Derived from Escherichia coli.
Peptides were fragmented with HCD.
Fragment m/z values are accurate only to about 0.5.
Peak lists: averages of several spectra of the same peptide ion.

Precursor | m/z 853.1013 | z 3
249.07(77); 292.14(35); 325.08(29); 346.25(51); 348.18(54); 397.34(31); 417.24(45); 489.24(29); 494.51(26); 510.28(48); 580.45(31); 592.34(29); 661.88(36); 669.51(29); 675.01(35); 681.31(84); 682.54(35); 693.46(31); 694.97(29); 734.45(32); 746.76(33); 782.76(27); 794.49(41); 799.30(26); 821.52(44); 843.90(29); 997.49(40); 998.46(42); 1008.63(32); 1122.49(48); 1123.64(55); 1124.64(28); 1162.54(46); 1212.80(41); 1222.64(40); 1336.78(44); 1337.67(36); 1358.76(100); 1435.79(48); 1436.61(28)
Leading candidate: HIINNTQDSVVNVDKLTYAGNLE 90%
Monoisotopic mass: 2556.2820 Da
Intensity explained: 32%
Bonds covered: 8 of 22
Stretches of unproven order: H1-N5, D8-V10, K15-E23
What each peak is:
m/z 346.25: b3-H2O
m/z 592.34: b5
m/z 693.46: b6
m/z 821.52: b7
m/z 1008.63: y9
m/z 1122.49: b10
m/z 1123.64: y10
m/z 1124.64: y10 isotope
m/z 1222.64: y11
m/z 1336.78: y12
m/z 1337.67: y12 isotope
m/z 1435.79: y13
m/z 1436.61: y13 isotope